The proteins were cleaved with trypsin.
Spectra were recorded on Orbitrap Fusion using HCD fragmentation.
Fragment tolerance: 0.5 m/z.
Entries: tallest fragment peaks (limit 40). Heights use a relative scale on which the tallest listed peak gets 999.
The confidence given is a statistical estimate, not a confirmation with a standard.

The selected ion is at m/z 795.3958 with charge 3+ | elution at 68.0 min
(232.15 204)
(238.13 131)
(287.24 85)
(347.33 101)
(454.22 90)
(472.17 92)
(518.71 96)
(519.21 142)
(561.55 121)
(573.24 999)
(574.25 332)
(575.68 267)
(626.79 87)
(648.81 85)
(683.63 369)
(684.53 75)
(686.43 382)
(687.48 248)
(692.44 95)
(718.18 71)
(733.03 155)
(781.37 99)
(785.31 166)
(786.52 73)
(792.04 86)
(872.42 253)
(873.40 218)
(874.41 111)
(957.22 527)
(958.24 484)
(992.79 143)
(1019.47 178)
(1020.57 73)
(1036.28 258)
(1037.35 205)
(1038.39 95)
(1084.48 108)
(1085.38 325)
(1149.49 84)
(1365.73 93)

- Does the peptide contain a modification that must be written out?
  No modification to report.

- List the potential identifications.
  TDPSAPSRPVDELFSVIPEDGR
Certainty: confident, 99%
Could also be: none in contention

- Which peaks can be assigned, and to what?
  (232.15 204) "y2"
(238.13 131) "none"
(287.24 85) "y5++"
(347.33 101) "y3"
(454.22 90) "b5-H2O"
(472.17 92) "b5"
(518.71 96) "none"
(519.21 142) "none"
(561.55 121) "none"
(573.24 999) "y5"
(574.25 332) "y5 isotope"
(575.68 267) "none"
(626.79 87) "b12++"
(648.81 85) "none"
(683.63 369) "b13++"
(684.53 75) "none"
(686.43 382) "y6"
(687.48 248) "none"
(692.44 95) "none"
(718.18 71) "none"
(733.03 155) "none"
(781.37 99) "none"
(785.31 166) "y7"
(786.52 73) "none"
(792.04 86) "none"
(872.42 253) "y8"
(873.40 218) "none"
(874.41 111) "none"
(957.22 527) "y17++"
(958.24 484) "none"
(992.79 143) "y18++"
(1019.47 178) "y9"
(1020.57 73) "y9 isotope"
(1036.28 258) "y19++"
(1037.35 205) "none"
(1038.39 95) "none"
(1084.48 108) "y20++"
(1085.38 325) "none"
(1149.49 84) "none"
(1365.73 93) "b13"

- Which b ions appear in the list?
  b5, b12 and b13.